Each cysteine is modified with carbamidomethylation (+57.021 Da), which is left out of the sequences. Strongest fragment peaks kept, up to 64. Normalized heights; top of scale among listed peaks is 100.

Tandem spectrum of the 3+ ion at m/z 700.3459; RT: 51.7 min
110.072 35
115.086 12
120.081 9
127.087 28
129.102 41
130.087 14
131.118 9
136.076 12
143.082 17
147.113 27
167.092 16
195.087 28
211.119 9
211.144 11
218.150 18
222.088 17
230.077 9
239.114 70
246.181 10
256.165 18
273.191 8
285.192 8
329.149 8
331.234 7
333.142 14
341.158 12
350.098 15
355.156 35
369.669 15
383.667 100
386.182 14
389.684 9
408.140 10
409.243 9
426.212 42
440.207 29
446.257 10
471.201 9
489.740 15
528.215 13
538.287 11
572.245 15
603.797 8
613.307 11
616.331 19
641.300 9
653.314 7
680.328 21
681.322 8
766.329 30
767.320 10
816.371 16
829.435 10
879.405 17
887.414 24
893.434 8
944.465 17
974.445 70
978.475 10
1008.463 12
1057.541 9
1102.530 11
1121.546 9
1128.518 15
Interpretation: THFADHGIVIDNVSM[+15.9949]DIAK [0.99]
PTMs: oxidation on M15
Formula: C91H143N25O30S
Theoretical neutral mass: 2098.0153 Da
Precursor mass error: +0.3 ppm
Intensity explained: 59%
Backbone bonds with an ion: 14 of 18
Protein match: Dihydrolipoyl dehydrogenase (DLDH, B7FVM3)
Taxon: Phaeodactylum tricornutum
Fragment matches:
  110.072 Imm-H
  120.081 Imm-F
  129.102 y1-H2O
  130.087 y1-NH3
  147.113 y1
  167.092 HG-CO internal
  195.087 HG internal
  211.119 a2
  218.150 y2
  230.077 DN internal
  239.114 b2
  331.234 y3
  350.098 SM[+15.9949]D internal
  355.156 b6(2+)
  383.667 b7(2+)
  386.182 b3
  440.207 b8(2+)
  446.257 y4
  471.201 HFAD internal
  489.740 b9(2+)
  572.245 b5
  603.797 b11(2+)
  616.331 y6-CH4SO
  680.328 y6
  766.329 b7
  829.435 y8-CH4SO
  879.405 b8
  893.434 y8
  944.465 y9-CH4SO
  978.475 b9
  1008.463 y9
  1121.546 y10

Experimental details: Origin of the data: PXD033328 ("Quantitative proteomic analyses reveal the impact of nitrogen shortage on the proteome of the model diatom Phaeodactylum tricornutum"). This one is from Phaeodactylum tricornutum. Sample conditions: strain: Pt1 CCMP2561; material: cells; time: 7 days. Peptides were generated by digestion with trypsin. Instrument used: Q Exactive HF. Fragmentation used: HCD.